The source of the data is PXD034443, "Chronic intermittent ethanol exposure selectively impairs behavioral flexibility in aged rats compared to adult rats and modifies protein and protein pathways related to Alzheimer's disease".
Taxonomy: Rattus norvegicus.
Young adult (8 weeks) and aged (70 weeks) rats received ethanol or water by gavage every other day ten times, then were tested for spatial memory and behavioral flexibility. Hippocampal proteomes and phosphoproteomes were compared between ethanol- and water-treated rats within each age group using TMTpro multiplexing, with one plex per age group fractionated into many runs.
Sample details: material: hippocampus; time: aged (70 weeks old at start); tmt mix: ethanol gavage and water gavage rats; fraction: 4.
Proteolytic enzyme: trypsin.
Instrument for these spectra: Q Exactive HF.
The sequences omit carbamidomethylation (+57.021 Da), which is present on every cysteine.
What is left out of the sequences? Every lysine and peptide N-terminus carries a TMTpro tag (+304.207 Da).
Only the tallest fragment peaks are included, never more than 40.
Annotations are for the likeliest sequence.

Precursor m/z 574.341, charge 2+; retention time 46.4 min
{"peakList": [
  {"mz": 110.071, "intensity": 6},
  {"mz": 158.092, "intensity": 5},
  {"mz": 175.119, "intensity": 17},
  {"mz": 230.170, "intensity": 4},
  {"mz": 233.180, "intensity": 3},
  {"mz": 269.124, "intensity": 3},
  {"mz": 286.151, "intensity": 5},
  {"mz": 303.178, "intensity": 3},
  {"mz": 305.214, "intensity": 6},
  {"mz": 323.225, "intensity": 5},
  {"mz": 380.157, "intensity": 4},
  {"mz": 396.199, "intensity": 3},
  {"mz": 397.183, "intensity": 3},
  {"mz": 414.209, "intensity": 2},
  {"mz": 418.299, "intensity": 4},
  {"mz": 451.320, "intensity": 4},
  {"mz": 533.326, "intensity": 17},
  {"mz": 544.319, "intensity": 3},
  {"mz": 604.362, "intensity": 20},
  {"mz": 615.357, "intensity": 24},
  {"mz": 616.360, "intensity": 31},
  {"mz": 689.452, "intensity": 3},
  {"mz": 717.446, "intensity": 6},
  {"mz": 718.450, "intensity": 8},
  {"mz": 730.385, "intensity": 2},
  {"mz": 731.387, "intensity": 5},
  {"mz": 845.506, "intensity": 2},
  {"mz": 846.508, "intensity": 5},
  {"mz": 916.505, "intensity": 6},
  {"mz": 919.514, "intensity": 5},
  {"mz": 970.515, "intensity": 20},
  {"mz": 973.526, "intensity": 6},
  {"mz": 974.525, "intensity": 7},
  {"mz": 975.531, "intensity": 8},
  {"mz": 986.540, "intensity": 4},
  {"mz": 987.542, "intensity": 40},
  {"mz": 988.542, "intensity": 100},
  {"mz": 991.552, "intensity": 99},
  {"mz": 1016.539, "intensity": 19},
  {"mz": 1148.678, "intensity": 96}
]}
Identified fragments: 615.357 y5, 604.362 b3, 175.119 y1, 533.326 b2, 717.446 b4, 305.214 tag ion, 158.092 y1-NH3, 286.151 y2-NH3, 418.299 b1, 303.178 y2, 689.452 a4, 544.319 y4, 730.385 y6, 414.209 y3-NH3, 845.506 b5
Likeliest peptide: LDALQQR
P(correct): 99%
Modifications: only the fixed ones; Molecular formula: C43[13C]7H87N13[15N]2O15; Theoretical neutral mass: 1146.6682 Da; Bond coverage: 6 of 6; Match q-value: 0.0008